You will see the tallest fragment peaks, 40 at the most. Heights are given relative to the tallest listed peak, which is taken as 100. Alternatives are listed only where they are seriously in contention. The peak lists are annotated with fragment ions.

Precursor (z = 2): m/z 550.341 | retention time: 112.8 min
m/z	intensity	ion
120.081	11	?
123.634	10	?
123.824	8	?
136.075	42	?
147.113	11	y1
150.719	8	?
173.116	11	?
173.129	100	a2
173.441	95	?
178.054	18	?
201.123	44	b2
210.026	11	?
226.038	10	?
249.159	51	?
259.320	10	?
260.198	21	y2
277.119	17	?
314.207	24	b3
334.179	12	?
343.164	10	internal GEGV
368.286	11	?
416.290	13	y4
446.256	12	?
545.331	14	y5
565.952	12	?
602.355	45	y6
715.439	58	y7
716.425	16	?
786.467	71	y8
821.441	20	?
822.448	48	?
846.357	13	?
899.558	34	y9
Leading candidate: SLLAIGEGVIK
Match probability: 0.99
PTMs: none
Intensity explained: 50%
Backbone bonds with an ion: 8 of 10
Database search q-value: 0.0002
Protein: Transcription factor SOX-30 (Sox30, Q8CGW4)
Measured neutral mass: 1098.667 Da

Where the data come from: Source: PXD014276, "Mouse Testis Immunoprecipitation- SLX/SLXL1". Organism(s): Mus musculus. Sample details: material: testis lysate; treatment: SLX/SLXL1 antibody immunoprecipitation. Enzyme used for proteolysis: trypsin. How were the ions fragmented? By HCD.